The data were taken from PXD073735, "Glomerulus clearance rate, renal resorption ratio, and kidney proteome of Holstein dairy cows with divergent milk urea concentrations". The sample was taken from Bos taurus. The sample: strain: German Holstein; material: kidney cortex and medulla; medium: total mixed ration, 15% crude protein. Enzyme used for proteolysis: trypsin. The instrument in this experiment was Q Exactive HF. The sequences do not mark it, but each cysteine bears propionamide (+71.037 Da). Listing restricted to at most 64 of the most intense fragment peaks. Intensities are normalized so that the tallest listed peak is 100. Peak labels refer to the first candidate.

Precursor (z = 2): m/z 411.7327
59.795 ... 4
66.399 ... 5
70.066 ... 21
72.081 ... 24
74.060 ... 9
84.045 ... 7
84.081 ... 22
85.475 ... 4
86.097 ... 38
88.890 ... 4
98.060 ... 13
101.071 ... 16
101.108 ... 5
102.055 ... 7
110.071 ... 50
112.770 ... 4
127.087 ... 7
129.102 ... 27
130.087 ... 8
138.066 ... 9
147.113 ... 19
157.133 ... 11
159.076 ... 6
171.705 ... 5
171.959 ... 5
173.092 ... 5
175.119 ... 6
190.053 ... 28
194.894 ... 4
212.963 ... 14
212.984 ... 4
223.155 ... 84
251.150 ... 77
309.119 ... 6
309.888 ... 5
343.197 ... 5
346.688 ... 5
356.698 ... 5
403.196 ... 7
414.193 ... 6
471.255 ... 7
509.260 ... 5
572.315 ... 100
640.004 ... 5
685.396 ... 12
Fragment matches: y1+ (175.119), y5+ (572.315), y6+ (685.396), y6++ (343.197), b2+ (251.150), a2+ (223.155), internal TA (173.092), imm(P) (70.066), imm(T) (74.060), imm(Q-NH3) (84.045), imm(L/I) (86.097), imm(Q) (101.071), imm(H) (110.071)
ID: HLTAPQR
Assignment confidence: 0.55
Could also be: nothing close